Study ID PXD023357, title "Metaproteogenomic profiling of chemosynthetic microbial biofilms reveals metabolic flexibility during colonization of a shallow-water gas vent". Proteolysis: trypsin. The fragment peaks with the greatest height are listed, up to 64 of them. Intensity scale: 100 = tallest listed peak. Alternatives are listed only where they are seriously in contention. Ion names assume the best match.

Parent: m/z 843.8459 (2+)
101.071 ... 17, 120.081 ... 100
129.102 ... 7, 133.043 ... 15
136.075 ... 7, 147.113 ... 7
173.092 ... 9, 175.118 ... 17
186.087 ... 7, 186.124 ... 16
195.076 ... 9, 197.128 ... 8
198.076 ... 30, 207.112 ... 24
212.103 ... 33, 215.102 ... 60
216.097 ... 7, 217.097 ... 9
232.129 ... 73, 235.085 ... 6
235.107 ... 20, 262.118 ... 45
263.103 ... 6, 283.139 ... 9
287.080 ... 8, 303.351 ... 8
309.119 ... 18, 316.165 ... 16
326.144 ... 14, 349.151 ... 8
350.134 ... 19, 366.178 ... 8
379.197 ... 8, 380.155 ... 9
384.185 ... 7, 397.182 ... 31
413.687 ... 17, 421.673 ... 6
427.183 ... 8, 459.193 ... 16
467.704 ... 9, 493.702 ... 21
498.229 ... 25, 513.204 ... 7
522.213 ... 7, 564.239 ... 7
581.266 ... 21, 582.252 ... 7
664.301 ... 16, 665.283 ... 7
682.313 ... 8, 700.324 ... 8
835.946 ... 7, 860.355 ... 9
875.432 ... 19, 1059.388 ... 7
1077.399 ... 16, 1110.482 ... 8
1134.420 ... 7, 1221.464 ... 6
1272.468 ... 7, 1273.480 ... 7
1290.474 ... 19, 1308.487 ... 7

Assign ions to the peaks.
[(232.129, "y2 +NV"), (379.197, "y3 +F"), (212.103, "b2 +NP"), (326.144, "b3 +N"), (397.182, "b4 +A"), (498.229, "b5 +T"), (700.324, "b7 +TT"), (860.355, "b8 +C(+57.02)"), (1077.399, "b10 +GC(+57.02)"), (1134.420, "b11 +G"), (1221.464, "b12 +S"), (1308.487, "b13 +S"), (215.102, "y2-NH3"), (1273.480, "y12-NH3"), (195.076, "b2-NH3"), (309.119, "b3-NH3"), (380.155, "b4-NH3"), (581.266, "b6-H2O"), (582.252, "b6-NH3"), (682.313, "b7-H2O"), (1059.388, "b10-H2O"), (1290.474, "b13-H2O"), (173.092, "internal AT"), (186.087, "internal NA"), (207.112, "internal SF-CO"), (217.097, "internal SF-H2O"), (235.107, "internal SF"), (262.118, "internal FN"), (283.139, "internal PNA"), (349.151, "internal SFN"), (384.185, "internal PNAT"), (120.081, "imm. F"), (133.043, "imm. C(cam)")]

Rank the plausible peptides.
NPNATTTC(+57.02)GC(+57.02)GSSFNV
Reliability: firm